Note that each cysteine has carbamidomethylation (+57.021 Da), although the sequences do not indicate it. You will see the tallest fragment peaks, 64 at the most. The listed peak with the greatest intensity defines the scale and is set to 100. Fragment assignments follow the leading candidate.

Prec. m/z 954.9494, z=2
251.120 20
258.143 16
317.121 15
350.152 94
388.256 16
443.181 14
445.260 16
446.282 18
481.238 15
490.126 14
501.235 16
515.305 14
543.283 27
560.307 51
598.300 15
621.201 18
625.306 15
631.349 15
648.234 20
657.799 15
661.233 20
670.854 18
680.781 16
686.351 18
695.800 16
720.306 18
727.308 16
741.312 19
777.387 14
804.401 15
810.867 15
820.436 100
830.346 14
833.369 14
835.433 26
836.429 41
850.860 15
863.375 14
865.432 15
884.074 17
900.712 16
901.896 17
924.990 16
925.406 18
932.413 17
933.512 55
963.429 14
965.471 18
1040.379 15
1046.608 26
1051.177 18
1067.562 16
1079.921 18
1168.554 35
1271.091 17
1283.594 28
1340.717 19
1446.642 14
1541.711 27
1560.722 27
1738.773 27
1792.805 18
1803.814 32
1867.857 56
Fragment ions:
y3 388.256
y5 560.307
y6 631.349
y8 835.433
y11 1168.554
y12 1283.594
y13 1446.642
b3 350.152
y5-NH3 543.283
y14-H2O 1541.711
a2 251.120
Best hit: MFAIYDGFEGFAN[+0.9840]GQIK
Assignment confidence: 80%
Not ruled out: nothing close
Neutral mass: 1907.884 Da

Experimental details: Sample from Mus musculus. Recorded for this sample: material: sperm from caudal epididymis; time: 8 weeks old; multiplexed genotypes: Tmem232 knockout and wild type. The protease used was trypsin. The peptides were measured on timsTOF Pro. These are deconvoluted peaks, so an ion of higher charge, the precursor included, can appear at its 1+ m/z.